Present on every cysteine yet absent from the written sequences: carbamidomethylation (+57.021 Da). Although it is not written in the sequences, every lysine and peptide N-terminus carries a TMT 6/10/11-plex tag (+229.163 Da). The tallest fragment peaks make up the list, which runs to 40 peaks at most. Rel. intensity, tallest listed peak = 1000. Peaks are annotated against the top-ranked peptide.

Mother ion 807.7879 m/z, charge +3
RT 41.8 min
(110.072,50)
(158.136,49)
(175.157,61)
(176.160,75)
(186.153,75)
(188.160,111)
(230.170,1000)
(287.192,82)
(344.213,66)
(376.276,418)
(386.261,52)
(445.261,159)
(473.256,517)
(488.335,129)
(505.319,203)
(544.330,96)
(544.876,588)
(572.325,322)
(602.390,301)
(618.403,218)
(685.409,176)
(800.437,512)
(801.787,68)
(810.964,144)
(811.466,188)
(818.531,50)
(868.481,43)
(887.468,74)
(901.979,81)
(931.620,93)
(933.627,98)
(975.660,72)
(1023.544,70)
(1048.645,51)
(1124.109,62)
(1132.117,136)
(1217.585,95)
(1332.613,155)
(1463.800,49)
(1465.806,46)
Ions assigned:
- 376.276: y1 +K
- 505.319: y2 +E
- 618.403: y3 +L
- 975.660: y4 +K
- 488.335: y4++
- 544.876: y5++ +I
- 602.390: y6++ +D
- 810.964: y10++
- 868.481: y11++ +D
- 287.192: b1 +G
- 344.213: b2 +G
- 473.256: b3 +E
- 572.325: b4 +V
- 685.409: b5 +L
- 800.437: b6 +D
- 887.468: b7 +S
- 1217.585: b10 +SQD
- 1332.613: b11 +D
- 901.979: b13++ +IK
- 445.261: a3
- 544.330: a4
- 801.787: prec-NH3+++
- 230.170: tag ion
- 811.466: y10++ isotope
Peptide: GGEVLDSSQDDIKLEK isolated at M+1
Confidence in the match: very likely, 90%
Modified residues: only the fixed ones
Backbone bonds with an ion: 13 of 15
Protein: ATP-dependent clpX-like chaperone, mitochondrial (Clpx, Q9JHS4)
Protein positions: 272-287
Protein's organism: Mus musculus

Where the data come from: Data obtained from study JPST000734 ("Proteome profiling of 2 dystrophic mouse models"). Sample organism: Mus musculus. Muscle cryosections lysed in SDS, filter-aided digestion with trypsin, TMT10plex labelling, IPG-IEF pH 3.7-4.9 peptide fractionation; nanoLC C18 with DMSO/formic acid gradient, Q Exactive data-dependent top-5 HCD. Sample details: strain: C57BL/6 background; material: tibialis anterior muscle; health: mixed: healthy and Duchenne muscular dystrophy models; multiplexed genotypes: wild type, mdx, mdx52 (3 mice each); fraction: IEF fraction 24. The sample was digested using trypsin. Peptides were fragmented with HCD and the spectra were recorded on Q Exactive.